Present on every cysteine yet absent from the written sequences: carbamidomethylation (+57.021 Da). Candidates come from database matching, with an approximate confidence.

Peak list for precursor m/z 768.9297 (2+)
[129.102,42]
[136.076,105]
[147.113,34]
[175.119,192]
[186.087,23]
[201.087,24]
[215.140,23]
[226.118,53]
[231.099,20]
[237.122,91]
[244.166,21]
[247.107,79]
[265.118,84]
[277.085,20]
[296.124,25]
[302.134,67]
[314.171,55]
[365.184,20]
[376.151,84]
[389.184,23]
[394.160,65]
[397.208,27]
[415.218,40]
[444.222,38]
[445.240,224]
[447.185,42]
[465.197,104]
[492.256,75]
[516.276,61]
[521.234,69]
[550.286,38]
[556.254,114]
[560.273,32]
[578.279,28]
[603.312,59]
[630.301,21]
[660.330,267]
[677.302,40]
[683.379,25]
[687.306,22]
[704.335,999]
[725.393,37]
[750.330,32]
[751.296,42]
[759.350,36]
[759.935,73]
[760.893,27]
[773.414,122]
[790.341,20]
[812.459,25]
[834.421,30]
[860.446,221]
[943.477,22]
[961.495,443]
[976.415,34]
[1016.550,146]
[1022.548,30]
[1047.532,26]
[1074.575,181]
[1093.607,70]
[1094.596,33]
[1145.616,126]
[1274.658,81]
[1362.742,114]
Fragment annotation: y1 (175.119), y4 (444.222), y7 (725.393), b3 (314.171), b8 (812.459), b14 (1362.742), y10-NH3 (1022.548), a2 (215.140)
Top candidate: ELAIASARPIAPGDR 0.90
Mods: none; Share of listed intensity explained: 9%; Bond coverage: 4 of 14; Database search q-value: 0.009
Likely co-fragmented peptide: YTEALTSIGSAPNSK (2+), giving y1 (147.113), b2 (265.118), b3 (394.160), y4 (445.240), b4 (465.197), y5 (516.276), b5 (578.279), y6 (603.312), y7 (660.330), y8 (773.414), y9 (860.446), y10 (961.495), y11 (1074.575), y12 (1145.616), y13 (1274.658)

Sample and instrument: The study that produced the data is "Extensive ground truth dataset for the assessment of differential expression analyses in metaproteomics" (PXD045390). Cleaved with trypsin. Measured on Orbitrap Exploris 480 (HCD).